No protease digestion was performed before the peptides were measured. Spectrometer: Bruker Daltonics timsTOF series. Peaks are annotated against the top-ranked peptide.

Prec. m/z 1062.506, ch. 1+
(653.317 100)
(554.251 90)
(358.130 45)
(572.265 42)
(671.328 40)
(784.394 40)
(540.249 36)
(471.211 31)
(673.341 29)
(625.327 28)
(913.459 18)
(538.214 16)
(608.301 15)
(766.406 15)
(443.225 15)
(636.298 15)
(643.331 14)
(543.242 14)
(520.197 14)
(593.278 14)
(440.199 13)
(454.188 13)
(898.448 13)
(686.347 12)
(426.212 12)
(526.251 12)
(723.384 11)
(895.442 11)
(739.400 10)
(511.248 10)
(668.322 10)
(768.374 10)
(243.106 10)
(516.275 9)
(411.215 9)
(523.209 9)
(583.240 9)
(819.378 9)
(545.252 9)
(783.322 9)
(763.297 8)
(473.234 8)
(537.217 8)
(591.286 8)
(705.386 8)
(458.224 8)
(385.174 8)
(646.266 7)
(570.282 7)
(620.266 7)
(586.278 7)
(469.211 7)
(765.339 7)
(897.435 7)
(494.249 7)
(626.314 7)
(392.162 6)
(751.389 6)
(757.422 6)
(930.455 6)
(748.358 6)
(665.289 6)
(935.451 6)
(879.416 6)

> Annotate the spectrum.
705.386 y6+
243.106 b2+
358.130 b3+
471.211 b4+
572.265 b5+
671.328 b6+
784.394 b7+
913.459 b8+
473.234 y4-H2O+
930.455 y8-H2O+
454.188 b4-NH3+
554.251 b5-H2O+
653.317 b6-H2O+
766.406 b7-H2O+
895.442 b8-H2O+
443.225 a4+
643.331 a6+
458.224 internal QDLT

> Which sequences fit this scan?
NQDLTVLEM
Certainty: 0.99